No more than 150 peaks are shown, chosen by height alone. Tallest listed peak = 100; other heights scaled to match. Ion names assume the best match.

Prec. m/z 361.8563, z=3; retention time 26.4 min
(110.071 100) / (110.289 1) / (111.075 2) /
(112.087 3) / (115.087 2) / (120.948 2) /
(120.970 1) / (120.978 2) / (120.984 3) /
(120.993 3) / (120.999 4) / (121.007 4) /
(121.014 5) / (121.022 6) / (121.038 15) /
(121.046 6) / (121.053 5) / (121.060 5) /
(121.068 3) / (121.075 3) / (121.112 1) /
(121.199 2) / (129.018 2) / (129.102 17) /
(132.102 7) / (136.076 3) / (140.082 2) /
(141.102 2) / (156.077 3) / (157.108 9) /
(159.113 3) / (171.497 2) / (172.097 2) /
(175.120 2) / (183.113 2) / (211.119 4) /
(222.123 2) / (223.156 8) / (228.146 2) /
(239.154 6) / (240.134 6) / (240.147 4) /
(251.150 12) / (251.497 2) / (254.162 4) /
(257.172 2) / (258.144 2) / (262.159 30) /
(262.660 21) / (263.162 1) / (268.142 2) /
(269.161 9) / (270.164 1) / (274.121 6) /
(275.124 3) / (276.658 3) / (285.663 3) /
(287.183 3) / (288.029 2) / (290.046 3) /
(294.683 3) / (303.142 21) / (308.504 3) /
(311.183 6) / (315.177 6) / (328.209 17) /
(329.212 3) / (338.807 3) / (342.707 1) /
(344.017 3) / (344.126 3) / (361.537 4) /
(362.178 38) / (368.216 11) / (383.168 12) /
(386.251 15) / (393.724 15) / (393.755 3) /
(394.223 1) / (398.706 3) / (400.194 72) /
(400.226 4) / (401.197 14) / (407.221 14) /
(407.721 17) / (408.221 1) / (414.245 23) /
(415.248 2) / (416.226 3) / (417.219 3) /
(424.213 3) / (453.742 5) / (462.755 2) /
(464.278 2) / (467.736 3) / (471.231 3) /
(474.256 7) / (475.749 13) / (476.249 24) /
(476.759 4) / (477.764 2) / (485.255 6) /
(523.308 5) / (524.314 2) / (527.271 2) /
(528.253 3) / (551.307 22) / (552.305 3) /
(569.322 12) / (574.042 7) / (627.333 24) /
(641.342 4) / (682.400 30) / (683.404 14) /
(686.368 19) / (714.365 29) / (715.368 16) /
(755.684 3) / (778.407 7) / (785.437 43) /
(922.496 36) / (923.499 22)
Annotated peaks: y1 +I = 132.102, b3 +RQD = 400.194, b4 +Q = 528.253, b5 +I = 641.342, b2-17 = 268.142, b3-17 = 383.168, b7-18^2 = 424.213, a2 = 257.172, immonium H = 110.071, immonium R-17 = 112.087, immonium H 13C = 111.075, b3 13C = 401.197
Possible sequences:
  RQDQIHSSI (very strong, 99%)
Theoretical neutral mass: 1082.5469 Da
Mass error: +0.2 ppm
Share of listed intensity explained: 21%
Backbone bonds with an ion: 4 of 8
Observed mass: 1082.547 Da
Likely interfering peptide: RQDARSVHL [z=3] - y2 = 269.161, b4 = 471.231, b5 = 627.333, y6 = 682.400, b6 = 714.365

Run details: The sample analysed here came from Homo sapiens. Sample conditions: material: primary tumor tissue (colon); clinical group: mucinous adenocarcinoma; extract: HLA class I peptides (W6/32 immunoprecipitation). Peptides analyzed as is, no protease digest. The instrument in this experiment was Orbitrap Ascend.